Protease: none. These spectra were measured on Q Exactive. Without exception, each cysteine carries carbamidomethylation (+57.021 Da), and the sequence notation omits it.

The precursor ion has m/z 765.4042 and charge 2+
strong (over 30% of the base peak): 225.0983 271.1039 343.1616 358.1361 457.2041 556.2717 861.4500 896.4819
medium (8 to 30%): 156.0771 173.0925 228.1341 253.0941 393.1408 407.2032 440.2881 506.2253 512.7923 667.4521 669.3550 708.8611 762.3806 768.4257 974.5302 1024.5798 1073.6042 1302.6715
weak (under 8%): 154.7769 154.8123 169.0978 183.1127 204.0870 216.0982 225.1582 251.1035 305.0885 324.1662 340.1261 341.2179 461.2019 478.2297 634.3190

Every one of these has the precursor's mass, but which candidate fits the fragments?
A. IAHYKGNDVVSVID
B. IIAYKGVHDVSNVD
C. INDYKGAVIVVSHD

Option C: INDYKGAVIVVSHD.

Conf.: 99%
Assigned peaks: 225.0983 (internal-SH); 228.1341 (b2); 253.0941 (y2-18); 271.1039 (y2); 324.1662 (internal-VSH); 340.1261 (y3-18); 341.2179 (internal-GAVI); 343.1616 (b3); 358.1361 (y3); 393.1408 (internal-NDY); 457.2041 (y4); 478.2297 (a4); 506.2253 (b4); 512.7923 (y10^2); 556.2717 (y5); 634.3190 (b5); 669.3550 (y6); 708.8611 (y13^2); 762.3806 (b7); 768.4257 (y7); 861.4500 (b8); 896.4819 (y9); 974.5302 (b9); 1024.5798 (y10); 1073.6042 (b10); 1302.6715 (y12)